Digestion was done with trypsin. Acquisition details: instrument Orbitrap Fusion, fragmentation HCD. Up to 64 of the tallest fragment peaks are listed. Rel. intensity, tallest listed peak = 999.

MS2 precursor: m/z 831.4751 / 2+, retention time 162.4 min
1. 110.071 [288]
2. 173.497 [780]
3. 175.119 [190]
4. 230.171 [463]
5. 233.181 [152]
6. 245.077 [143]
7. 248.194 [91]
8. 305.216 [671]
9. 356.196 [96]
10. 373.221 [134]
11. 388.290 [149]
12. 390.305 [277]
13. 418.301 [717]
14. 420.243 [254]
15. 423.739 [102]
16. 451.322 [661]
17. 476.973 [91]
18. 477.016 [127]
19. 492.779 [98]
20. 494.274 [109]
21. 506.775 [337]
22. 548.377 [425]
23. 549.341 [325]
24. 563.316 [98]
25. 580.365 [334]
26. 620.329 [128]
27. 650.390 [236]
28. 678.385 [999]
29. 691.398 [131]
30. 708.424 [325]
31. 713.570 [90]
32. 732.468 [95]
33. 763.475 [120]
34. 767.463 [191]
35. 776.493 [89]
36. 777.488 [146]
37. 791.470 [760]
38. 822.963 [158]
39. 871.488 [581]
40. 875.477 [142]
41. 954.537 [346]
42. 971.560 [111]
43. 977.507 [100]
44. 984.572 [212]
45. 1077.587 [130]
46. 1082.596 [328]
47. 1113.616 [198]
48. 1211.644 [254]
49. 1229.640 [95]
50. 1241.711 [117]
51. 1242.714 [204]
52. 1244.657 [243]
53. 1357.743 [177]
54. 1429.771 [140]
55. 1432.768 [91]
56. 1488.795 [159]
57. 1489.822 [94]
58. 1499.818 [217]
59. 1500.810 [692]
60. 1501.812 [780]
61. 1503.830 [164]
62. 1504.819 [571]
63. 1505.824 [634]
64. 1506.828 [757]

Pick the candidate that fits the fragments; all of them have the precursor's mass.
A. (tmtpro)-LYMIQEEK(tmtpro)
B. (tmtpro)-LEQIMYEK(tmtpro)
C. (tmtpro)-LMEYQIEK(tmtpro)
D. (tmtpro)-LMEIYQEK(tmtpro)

D fits best. How many b and y ions does each candidate match? 6 for A, 7 for B, 11 for C and 14 for D.

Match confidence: 99%
Ion assignments: 305.22 tag ion | 390.31 a(1) | 418.30 b(1) | 451.32 y(1) | 549.34 b(2) | 580.37 y(2) | 650.39 a(3) | 678.39 b(3) | 691.40 y(3)-NH3 | 708.42 y(3) | 763.48 a(4) | 791.47 b(4) | 822.96 parent-NH3^2+ | 871.49 y(4) | 954.54 b(5) | 984.57 y(5) | 1082.60 b(6) | 1113.62 y(6) | 1211.64 b(7) | 1244.66 y(7)